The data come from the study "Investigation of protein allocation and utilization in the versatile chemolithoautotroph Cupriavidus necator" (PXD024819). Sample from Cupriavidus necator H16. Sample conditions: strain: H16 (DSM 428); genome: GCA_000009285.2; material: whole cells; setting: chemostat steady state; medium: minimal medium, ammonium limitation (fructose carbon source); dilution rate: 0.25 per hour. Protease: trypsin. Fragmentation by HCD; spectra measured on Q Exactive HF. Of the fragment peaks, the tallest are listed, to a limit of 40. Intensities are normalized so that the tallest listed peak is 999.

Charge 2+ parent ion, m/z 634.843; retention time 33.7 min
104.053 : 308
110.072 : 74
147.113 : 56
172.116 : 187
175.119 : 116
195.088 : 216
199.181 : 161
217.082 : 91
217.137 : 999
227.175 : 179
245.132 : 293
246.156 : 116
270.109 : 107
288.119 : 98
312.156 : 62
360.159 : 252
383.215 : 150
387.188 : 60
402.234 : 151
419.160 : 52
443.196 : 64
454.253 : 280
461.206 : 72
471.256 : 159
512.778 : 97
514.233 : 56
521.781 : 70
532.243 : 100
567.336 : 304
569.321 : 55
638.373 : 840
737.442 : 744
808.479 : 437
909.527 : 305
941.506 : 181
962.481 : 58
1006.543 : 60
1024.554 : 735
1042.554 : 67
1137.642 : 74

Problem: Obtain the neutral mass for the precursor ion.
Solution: From (m/z − 1.00728) × 2 we get 1267.671 Da.

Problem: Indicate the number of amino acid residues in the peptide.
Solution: 12 residues long.

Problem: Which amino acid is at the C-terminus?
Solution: Arginine, written R.

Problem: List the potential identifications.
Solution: MLDTAVALAHAR (99%)

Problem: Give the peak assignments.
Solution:
- 104.053: immonium M
- 110.072: immonium H
- 175.119: y1
- 217.082: int. DT
- 217.137: a2
- 245.132: b2
- 246.156: y2
- 270.109: int. DTA-H2O
- 288.119: int. DTA
- 360.159: b3
- 383.215: y3
- 387.188: int. DTAV
- 443.196: b4-H2O
- 454.253: y4
- 461.206: b4
- 512.778: y10++
- 514.233: b5-H2O
- 532.243: b5
- 567.336: y5
- 569.321: y11++
- 638.373: y6
- 737.442: y7
- 808.479: y8
- 909.527: y9
- 1006.543: y10-H2O
- 1024.554: y10
- 1137.642: y11

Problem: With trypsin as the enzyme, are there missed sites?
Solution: It has none.

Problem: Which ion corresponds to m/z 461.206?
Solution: The ion at m/z 461.206 is b4, corresponding to the first 4 residues (MLDT), charge 1+.